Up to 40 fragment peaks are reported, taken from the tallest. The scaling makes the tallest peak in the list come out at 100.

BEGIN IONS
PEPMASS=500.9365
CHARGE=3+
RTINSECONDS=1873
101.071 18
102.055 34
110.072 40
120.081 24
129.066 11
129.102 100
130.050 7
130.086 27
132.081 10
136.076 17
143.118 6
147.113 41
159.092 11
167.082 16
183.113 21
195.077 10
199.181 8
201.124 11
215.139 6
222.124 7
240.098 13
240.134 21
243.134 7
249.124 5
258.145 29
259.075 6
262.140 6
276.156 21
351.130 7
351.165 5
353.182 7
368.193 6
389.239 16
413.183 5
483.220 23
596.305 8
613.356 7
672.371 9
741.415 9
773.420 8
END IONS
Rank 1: EKQDLEQQLIEK
Confidence: 0.90
Modifications: none; Chemical formula: C64H109N17O24; Theoretical neutral mass: 1499.7831 Da; Precursor mass error: +3.0 ppm; Intensity explained: 56%; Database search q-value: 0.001; Residues whose order the peaks leave open: E1-K2, Q3-L9
Assigned peaks: 101.071 is imm(Q) | 102.055 is a(1)+ | 129.102 is y(1)-H2O+ | 130.086 is y(1)-NH3+ | 147.113 is y(1)+ | 240.134 is b(2)-H2O+ | 258.145 is b(2)+ | 276.156 is y(2)+ | 368.193 is b(3)-H2O+ | 389.239 is y(3)+ | 483.220 is b(4)-H2O+ | 596.305 is b(5)-H2O+ | 613.356 is y(5)-NH3+ | 741.415 is y(6)-NH3+

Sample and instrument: Source organism: Mus musculus. Recorded for this sample: fraction: SAX fraction pH 3. Enzyme used for proteolysis: trypsin. MS2 fragmentation method: HCD.